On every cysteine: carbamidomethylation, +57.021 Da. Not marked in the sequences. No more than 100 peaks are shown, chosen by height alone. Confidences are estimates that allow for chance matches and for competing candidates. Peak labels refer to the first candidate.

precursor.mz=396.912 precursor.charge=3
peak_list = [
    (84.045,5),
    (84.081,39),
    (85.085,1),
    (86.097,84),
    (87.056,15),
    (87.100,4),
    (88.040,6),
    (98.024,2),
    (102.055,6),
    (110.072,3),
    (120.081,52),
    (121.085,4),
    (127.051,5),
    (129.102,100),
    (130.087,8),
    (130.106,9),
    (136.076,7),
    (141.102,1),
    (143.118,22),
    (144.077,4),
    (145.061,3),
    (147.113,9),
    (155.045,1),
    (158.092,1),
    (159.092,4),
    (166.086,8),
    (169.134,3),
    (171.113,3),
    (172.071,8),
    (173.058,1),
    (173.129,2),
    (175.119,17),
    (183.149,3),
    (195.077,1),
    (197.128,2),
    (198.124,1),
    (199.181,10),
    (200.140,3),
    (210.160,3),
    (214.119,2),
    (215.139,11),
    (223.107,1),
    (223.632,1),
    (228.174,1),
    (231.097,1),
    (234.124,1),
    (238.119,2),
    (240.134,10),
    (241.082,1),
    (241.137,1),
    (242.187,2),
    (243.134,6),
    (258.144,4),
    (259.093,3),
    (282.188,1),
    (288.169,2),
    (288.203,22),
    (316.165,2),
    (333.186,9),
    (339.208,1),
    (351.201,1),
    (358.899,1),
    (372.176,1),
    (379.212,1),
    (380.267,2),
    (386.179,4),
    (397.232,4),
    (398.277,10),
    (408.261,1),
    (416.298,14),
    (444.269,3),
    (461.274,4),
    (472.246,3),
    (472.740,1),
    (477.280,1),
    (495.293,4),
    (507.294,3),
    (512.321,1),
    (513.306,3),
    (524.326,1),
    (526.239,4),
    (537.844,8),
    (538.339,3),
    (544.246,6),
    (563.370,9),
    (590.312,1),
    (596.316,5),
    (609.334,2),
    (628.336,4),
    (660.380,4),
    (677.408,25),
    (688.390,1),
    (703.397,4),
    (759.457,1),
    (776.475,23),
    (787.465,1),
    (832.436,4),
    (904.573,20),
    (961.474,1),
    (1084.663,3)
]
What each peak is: 175.119 -> y(1) | 288.203 -> y(2) | 416.298 -> y(3) | 563.370 -> y(4) | 282.188 -> y(4)(2+) | 677.408 -> y(5) | 339.208 -> y(5)(2+) | 776.475 -> y(6) | 904.573 -> y(7) | 537.844 -> y(9)(2+) | 358.899 -> y(9)(3+) | 172.071 -> b(2) | 512.321 -> b(5) | 158.092 -> y(1)-NH3 | 200.140 -> y(3)-NH3(2+) | 660.380 -> y(5)-NH3 | 759.457 -> y(6)-NH3 | 155.045 -> b(2)-NH3 | 198.124 -> b(4)-H2O(2+) | 495.293 -> b(5)-NH3 | 609.334 -> b(6)-NH3 | 87.056 -> a(1) | 144.077 -> a(2) | 143.118 -> internal GI-CO | 171.113 -> internal GI | 214.119 -> internal VN | 242.187 -> internal IK | 398.277 -> internal GIKV | 84.081 -> immonium K-NH3 | 86.097 -> immonium L/I | 120.081 -> immonium F | 85.085 -> immonium K-NH3 M+1 | 87.100 -> immonium L/I M+1 | 121.085 -> immonium F M+1
Match: NGIKVNFKIR
Chance of being right: 0.99
Modifications: none
Chemical formula: C54H93N17O13
Calculated mass: 1187.7139 Da
Protein: Green fluorescent protein (GFP, P42212)
Residues: 159-168

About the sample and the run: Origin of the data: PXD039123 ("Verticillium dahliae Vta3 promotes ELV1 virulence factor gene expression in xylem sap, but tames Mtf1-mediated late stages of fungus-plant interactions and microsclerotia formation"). Taxon: Verticillium dahliae JR2. Mycelium grown 5 days in potato dextrose medium; protein extraction, GFP-Trap agarose pull-down, chloroform-methanol extraction, trypsin digest with RapiGest, StageTip cleanup; nanoLC-MS/MS on Q Exactive HF (HCD), MaxQuant/Perseus label-free analysis. Sample details: strain: JR2; material: mycelium; medium: potato dextrose medium; time: 5 days growth; extract: GFP-Trap pull-down eluate. Protein digestion was performed with trypsin. The instrument used was Q Exactive HF. The peak lists were processed by MaxQuant, which moves fragments of known charge to their 1+ m/z.